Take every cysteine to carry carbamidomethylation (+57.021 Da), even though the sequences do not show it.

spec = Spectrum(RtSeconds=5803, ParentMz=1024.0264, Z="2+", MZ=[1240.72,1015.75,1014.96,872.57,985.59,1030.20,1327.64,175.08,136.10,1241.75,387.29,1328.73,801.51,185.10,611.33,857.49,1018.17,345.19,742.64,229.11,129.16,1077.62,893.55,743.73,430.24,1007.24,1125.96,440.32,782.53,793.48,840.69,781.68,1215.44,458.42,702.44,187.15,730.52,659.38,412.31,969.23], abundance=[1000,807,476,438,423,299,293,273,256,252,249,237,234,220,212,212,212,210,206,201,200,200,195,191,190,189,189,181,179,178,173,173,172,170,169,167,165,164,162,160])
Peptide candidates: {"SVTGLDFSPSAIAAANDLAAR": "99%"}
Mods: none | Molecular formula: C88H143N25O31 | Monoisotopic mass: 2046.0382 Da | Mass error: +0.0 ppm | Intensity explained: 53% | Cleavages seen: 11 of 20 | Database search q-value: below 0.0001 | Protein match: Methyltransferase type 11 (MSMEI_0531, I7FWK6) | Species: Mycolicibacterium smegmatis | Measured neutral mass: 2046.038 Da | Order taken from the database: S1-V2, T3-G4, D6-F7, P9-A11, N16-A20
Fragment annotation: {"175.08": "y1 +R", "659.38": "y6", "730.52": "y7 +A", "801.51": "y8 +A", "872.57": "y9 +A", "985.59": "y10 +I", "1240.72": "y13 +PSA", "1327.64": "y14 +S", "187.15": "b2 +SV", "345.19": "b4 +TG", "458.42": "b5 +L", "229.11": "y2-NH3", "412.31": "y4-H2O", "440.32": "b5-H2O", "702.44": "b7-H2O", "430.24": "y4 or a5", "1014.96": "prec-H2O++", "1241.75": "y13 M+1", "1328.73": "y14 M+1"}

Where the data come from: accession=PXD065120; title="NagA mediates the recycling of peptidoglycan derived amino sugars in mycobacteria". Organism: Mycolicibacterium smegmatis. Recorded for this sample: material: whole cells; medium: Middlebrook 7H9; time: mid-exponential phase (OD600 0.8); genotype: wild type. Cleavage enzyme: trypsin. Source instrument: Orbitrap Fusion. Fragment tolerance: 0.5 m/z.